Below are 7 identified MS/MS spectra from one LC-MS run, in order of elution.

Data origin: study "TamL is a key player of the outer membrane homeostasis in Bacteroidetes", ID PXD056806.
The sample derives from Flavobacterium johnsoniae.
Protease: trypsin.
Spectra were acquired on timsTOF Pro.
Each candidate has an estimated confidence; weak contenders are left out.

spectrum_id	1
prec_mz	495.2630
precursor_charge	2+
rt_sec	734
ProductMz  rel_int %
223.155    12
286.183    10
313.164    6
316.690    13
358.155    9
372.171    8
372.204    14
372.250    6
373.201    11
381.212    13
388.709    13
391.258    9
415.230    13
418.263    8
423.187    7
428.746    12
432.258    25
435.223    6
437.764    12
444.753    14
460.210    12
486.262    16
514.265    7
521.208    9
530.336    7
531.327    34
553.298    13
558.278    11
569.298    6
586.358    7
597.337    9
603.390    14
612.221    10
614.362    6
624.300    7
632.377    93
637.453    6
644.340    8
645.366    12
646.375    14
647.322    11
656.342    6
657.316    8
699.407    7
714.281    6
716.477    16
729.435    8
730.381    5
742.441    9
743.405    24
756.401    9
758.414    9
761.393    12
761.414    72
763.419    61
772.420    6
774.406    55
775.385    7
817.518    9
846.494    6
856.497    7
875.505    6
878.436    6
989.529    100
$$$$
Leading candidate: DLETVEKR
Confidence: 90%
Other contenders: none close
Calculated mass: 988.5189 Da
Error: -7.5 ppm
Explained intensity: 46%
Protein match: Ribosome-binding ATPase YchF (ychF, A5FH20)
Stretches of unproven order: D1-L2, E6-R8
Marked peaks:
  316.69 y5++
  372.20 y6-H2O++
  381.21 y6++
  415.23 y3-NH3
  428.75 y7-H2O++
  432.26 y3
  486.26 p-H2O++
  531.33 y4
  558.28 b5
  614.36 y5-H2O
  632.38 y5
  743.41 y6-H2O
  761.41 y6
  856.50 y7-H2O
  989.53 p

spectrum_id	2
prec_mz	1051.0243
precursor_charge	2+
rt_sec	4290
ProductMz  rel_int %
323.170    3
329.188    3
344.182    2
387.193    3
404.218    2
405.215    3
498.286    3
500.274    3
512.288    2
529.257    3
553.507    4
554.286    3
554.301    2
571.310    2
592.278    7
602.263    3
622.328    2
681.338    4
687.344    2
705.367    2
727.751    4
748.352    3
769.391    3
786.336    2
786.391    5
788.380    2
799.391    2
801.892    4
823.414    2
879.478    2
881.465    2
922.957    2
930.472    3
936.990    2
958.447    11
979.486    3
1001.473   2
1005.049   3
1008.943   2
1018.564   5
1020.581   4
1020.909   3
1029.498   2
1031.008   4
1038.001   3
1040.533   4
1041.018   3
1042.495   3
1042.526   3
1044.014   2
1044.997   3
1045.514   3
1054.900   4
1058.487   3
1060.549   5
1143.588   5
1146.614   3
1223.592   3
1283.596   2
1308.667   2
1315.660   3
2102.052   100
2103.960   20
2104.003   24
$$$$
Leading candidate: IETGVANTGDPVEIIGMGAEK
Confidence: 90%
Other contenders: none close
Calculated mass: 2100.0409 Da
Error: -3.3 ppm
Explained intensity: 18%
Protein match: Elongation factor Tu (tuf, A5FIJ9)
Stretches of unproven order: I1-T3, G4-V5, N7-T8, G9-D10, P11-E13, G16-M17, G18-K21
Marked peaks:
  329.19 y3-H2O
  344.18 b3
  387.19 y4-NH3
  404.22 y4
  500.27 b5
  571.31 b6
  592.28 y6
  687.34 y7-H2O
  705.37 y7
  786.39 b8
  930.47 y9-NH3
  958.45 b10
  1042.53 p-NH3++
  1143.59 y11
  1283.60 b13
  1315.66 y13

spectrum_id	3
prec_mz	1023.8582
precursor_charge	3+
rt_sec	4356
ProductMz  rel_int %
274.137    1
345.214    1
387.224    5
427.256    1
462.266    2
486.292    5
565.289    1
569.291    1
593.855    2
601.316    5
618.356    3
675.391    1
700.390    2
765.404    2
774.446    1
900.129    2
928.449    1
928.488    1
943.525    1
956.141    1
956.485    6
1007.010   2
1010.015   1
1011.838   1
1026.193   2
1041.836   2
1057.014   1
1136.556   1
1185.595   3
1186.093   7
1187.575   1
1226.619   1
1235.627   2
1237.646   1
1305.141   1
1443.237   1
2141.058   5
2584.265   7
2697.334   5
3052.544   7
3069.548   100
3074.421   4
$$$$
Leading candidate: VSSVLDVTQQTGDFENYKVNGGIGVISSR
Confidence: 90%
Other contenders: none close
Calculated mass: 3068.5415 Da
Error: +3.7 ppm
Explained intensity: 77%
Protein match: Outer membrane receptor proteins, mostly Fe transport (SAMN05444388_103133, A0A1M5KNR4)
Stretches of unproven order: V1-S3, T8-Q9, G12-N16, K18-I23, G24-V25, I26-R29
Marked peaks:
  274.14 b3
  387.22 internal SSVL
  427.26 internal VLDV
  462.27 y4
  486.29 b5
  593.86 y12++
  601.32 b6
  618.36 y6
  675.39 y13++
  700.39 b7
  956.49 y18++
  1007.01 y19++
  1185.60 y22++
  1226.62 b23++
  2141.06 y20
  2584.27 y24
  2697.33 y25
  3069.55 p

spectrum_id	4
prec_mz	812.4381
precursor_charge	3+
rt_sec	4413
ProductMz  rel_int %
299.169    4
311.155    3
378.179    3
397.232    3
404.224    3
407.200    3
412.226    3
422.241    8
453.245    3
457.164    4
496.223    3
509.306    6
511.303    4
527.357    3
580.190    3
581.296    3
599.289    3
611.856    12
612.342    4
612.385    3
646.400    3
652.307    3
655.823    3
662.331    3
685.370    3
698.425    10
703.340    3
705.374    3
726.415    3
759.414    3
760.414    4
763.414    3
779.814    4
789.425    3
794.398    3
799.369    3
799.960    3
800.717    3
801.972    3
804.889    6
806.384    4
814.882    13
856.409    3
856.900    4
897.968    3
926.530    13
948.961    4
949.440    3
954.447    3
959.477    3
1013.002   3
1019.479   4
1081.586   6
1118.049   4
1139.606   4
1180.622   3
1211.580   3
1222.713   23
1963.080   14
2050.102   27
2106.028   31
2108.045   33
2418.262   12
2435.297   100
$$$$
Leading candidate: ASNLSDIHFIDPAKDIGGGLIGPK
Confidence: 90%
Other contenders: none close
Calculated mass: 2434.2856 Da
Error: +2.8 ppm
Explained intensity: 45%
Protein match: non-specific protein-tyrosine kinase (BKM63_03140, A0A1J7CNS2)
Stretches of unproven order: A1-L4, D6-D11, A13-K14, D15-I16, L20-K24
Marked peaks:
  511.30 internal IHFI
  527.36 y5
  611.86 y13++
  655.82 b12++
  698.43 y8
  897.97 b17++
  926.53 y10
  1222.71 y13
  1963.08 y19
  2050.10 y20
  2435.30 p

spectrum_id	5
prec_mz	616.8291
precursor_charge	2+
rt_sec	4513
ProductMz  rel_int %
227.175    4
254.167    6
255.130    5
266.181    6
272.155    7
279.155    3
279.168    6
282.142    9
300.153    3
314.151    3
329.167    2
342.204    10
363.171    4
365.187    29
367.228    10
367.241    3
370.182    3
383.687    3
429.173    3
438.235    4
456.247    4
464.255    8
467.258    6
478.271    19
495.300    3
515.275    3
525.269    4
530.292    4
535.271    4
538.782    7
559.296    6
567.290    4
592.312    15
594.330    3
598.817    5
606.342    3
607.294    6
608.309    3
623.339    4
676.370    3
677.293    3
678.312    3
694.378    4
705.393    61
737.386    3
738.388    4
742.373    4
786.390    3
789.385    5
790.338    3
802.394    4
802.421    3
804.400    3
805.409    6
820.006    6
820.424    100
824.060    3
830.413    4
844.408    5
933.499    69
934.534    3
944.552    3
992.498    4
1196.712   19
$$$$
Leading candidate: EGLLDLNLSMK
Confidence: 99%
Other contenders: none close
Calculated mass: 1231.6482 Da
Error: -3.7 ppm
Explained intensity: 60%
Protein match: Mannose-1-phosphate guanylyltransferase (GDP) (Fjoh_0355, A5FN33)
Stretches of unproven order: E1-L3, S9-K11
Marked peaks:
  227.18 internal LL
  282.14 b3-H2O
  300.15 b3
  342.20 internal LLD
  365.19 y3
  456.25 internal LDLN
  467.26 y8++
  478.27 y4
  592.31 y5
  608.31 p-NH3++
  623.34 b6-H2O
  705.39 y6
  737.39 b7-H2O
  802.42 y7-H2O
  820.42 y7
  933.50 y8

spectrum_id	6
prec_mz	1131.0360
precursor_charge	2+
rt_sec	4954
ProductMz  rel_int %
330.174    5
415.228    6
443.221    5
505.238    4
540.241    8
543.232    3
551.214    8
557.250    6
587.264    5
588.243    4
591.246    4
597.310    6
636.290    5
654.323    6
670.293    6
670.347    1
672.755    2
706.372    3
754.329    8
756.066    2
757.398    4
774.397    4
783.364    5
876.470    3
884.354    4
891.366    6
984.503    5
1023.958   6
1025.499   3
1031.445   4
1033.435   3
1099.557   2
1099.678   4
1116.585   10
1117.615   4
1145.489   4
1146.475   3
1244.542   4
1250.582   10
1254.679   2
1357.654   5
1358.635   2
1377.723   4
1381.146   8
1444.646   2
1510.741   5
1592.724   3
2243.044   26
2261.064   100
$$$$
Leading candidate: TLNNNLFSLVNFMDENGYR
Confidence: 90%
Other contenders: none close
Calculated mass: 2260.0583 Da
Error: -0.4 ppm
Explained intensity: 47%
Protein match: Methyltransferase FkbM family (Fjoh_0324, A5FN58)
Stretches of unproven order: T1-L2, N5-L6, S8-L9, M13-R19
Marked peaks:
  415.23 a4
  443.22 b4
  540.24 b5-NH3
  670.35 b6
  884.35 y7
  1023.96 y17++
  1031.45 y8
  1099.56 b10-NH3
  1116.59 b10
  1145.49 y9
  1244.54 y10
  1377.72 b12
  1444.65 y12
  2261.06 p

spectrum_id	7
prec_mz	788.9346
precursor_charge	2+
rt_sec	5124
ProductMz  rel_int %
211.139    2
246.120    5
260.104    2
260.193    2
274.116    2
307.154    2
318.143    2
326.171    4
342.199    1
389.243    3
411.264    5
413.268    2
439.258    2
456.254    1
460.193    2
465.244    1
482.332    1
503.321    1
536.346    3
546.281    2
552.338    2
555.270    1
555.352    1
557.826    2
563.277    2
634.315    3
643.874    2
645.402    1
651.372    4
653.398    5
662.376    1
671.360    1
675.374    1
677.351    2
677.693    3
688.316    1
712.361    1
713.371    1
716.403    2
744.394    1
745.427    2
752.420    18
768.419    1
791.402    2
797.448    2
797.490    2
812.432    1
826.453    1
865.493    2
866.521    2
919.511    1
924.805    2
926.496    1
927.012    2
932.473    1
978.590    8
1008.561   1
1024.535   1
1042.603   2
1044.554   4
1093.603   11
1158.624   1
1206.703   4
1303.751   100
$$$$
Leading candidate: SWPLDLLTDYIIK
Confidence: 99%
Other contenders: none close
Calculated mass: 1575.8548 Da
Error: -0.1 ppm
Explained intensity: 68%
Protein match: Regulator of cell morphogenesis and NO signaling (SAMN05444388_11232, A0A1M6ZMF3)
Stretches of unproven order: Y10-I11, I12-K13
Marked peaks:
  246.12 a2
  260.19 y2
  274.12 b2
  326.17 internal PLD
  439.26 internal PLDL
  536.35 y4
  552.34 internal PLDLL
  643.87 y11-NH3++
  651.37 y5
  712.36 b6
  745.43 y12++
  752.42 y6
  865.49 y7
  926.50 b8
  978.59 y8
  1093.60 y9
  1206.70 y10
  1303.75 y11